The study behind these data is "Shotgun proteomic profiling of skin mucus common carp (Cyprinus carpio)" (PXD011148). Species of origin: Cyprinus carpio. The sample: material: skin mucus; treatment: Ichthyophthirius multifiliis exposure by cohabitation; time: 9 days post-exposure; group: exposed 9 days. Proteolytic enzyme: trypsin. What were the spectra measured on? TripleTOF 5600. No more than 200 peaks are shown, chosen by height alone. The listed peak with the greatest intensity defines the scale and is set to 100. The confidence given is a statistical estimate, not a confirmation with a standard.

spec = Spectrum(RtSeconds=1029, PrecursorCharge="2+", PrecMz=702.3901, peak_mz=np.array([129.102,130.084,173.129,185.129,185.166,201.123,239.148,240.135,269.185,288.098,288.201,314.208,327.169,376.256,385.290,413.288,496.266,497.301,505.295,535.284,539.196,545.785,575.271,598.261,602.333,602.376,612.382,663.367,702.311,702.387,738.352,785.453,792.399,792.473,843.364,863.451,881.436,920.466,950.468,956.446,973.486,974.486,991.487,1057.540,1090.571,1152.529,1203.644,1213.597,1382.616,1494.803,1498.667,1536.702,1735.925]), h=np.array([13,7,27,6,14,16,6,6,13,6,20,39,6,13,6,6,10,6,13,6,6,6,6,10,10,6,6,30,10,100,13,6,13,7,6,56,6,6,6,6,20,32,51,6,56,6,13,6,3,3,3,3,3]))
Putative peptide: SLLVQAEGTEKTK
Est. probability: 0.99
Modified residues: none | Molecular formula: C60H106N16O22 | Calculated monoisotopic mass: 1402.7668 Da | Precursor mass error: -0.8 ppm | Bond coverage: 8 of 12 | Measured neutral mass: 1402.766 Da
Fragment annotation:
702.387,p^2
863.451,y8
1090.571,y10
991.487,y9
314.208,b3
974.486,y9-17
663.367,y6
173.129,a2
973.486,y9-18
201.123,b2
129.102,y1-18
792.399,y7
376.256,y3
505.295,y4
1203.644,y11
496.266,y9^2
602.333,y11^2
130.084,y1-17
545.785,y10^2
612.382,b6